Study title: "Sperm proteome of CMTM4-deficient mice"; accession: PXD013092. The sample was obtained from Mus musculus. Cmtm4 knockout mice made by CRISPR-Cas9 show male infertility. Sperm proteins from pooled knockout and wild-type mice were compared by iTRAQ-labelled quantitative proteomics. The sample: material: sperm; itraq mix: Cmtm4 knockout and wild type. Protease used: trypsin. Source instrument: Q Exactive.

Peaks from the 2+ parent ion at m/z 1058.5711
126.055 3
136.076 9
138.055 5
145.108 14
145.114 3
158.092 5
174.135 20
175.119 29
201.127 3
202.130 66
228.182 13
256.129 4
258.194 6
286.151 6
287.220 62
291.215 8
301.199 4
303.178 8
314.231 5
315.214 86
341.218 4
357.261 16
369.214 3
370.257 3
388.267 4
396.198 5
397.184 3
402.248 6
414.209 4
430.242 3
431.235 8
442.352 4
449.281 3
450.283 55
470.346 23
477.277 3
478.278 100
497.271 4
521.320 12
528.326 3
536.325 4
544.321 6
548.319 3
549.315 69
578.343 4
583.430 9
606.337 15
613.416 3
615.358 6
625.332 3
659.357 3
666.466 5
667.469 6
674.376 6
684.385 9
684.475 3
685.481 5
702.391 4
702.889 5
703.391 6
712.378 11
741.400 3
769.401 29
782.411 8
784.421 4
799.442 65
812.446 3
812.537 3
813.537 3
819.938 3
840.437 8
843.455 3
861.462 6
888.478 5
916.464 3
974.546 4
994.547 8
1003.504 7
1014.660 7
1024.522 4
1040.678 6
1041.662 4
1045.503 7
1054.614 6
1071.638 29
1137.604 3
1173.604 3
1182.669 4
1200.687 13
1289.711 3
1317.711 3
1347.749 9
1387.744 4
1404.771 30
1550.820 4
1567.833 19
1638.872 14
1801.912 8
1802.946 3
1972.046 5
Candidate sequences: {"[iTRAQ4plex]-GIYAYGFEK[iTRAQ4plex]PSAIQQR": "almost certain"}
Modifications: an iTRAQ 4-plex tag on the N-terminus and an iTRAQ 4-plex tag on K9; Molecular formula: C92[13C]6H150N24[15N]2O26; Calculated mass: 2115.1357 Da; Cleavages seen: 15 of 15; Neutral mass: 2115.128 Da; Order not shown by the fragments: none
Fragment assignments:
136.076 immonium Y
145.108 intact tag
158.092 y1-NH3
174.135 a1
175.119 y1
202.130 b1
256.129 PSA internal
286.151 y2-NH3
287.220 a2
303.178 y2
315.214 b2
369.214 PSAI internal
370.257 K[iTRAQ4plex]P internal
402.248 EK[iTRAQ4plex] internal
414.209 y3-NH3
431.235 y3
450.283 a3
478.278 b3
497.271 PSAIQ internal
521.320 a4
528.326 K[iTRAQ4plex]PSA internal
536.325 y8^2+
544.321 y4
549.315 b4
606.337 GFEK[iTRAQ4plex] internal
615.358 y5
625.332 PSAIQQ internal
659.357 b9^2+
674.376 y10^2+
684.385 y6-H2O
702.391 y6
702.889 y11^2+
703.391 y11^2+ M+1
712.378 b5
741.400 a6
769.401 b6
782.411 y7-NH3
784.421 y12^2+
799.442 y7
819.938 y13^2+
843.455 b13^2+
888.478 a7
916.464 b7
1045.503 b8
1054.614 y8-NH3
1071.638 y8
1182.669 y9-H2O
1200.687 y9
1289.711 a9
1317.711 b9
1347.749 y10
1387.744 y11-NH3
1404.771 y11
1550.820 y12-NH3
1567.833 y12
1638.872 y13